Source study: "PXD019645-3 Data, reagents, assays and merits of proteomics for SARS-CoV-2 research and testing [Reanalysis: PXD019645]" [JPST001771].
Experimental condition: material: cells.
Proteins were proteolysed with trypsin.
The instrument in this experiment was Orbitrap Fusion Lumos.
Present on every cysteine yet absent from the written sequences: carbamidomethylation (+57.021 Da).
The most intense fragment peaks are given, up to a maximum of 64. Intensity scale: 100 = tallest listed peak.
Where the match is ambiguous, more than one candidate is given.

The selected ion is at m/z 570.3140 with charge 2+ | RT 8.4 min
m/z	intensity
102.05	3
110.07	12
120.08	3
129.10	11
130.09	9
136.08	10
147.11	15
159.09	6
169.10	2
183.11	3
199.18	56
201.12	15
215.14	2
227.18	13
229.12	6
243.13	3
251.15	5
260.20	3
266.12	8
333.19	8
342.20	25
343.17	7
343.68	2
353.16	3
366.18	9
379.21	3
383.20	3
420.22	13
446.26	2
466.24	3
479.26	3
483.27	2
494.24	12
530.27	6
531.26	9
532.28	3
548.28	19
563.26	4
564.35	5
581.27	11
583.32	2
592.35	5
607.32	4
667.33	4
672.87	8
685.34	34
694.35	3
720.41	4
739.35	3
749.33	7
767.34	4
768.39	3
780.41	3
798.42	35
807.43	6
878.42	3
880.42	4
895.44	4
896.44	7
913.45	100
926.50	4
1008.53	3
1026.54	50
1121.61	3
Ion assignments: y1 147.11, y2 333.19, y3 420.22, y4 548.28, y5 685.34, y6 798.42, y7 913.45, y8 1026.54, b2 227.18, b3 342.20, b5 592.35, b6 720.41, b7 807.43, y1-18 129.10, y1-17 130.09, y4-18 530.27, y4-17 531.26, y5-18 667.33, y6-18 780.41, y7-18 895.44, y8-18 1008.53, a2 199.18, a5 564.35, LD-28 internal 201.12, LD internal 229.12, LH internal 251.15, HQ internal 266.12, HQS internal 353.16, DLH internal 366.18, LHQ internal 379.21, LHQS internal 466.24, LDLH internal 479.26, DLHQ internal 494.24, immonium H 110.07, immonium W 159.09
Candidate peptides:
- LLDLHQSWK (99%)
Mods: none | Formula: C53H82N14O14 | Monoisotopic mass: 1138.6135 Da | Precursor mass error: -0.0 ppm | Share of listed intensity explained: 81% | Bonds covered: 8 of 8 | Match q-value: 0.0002 | Observed mass: 1138.613 Da | Residues the ladder does not order: none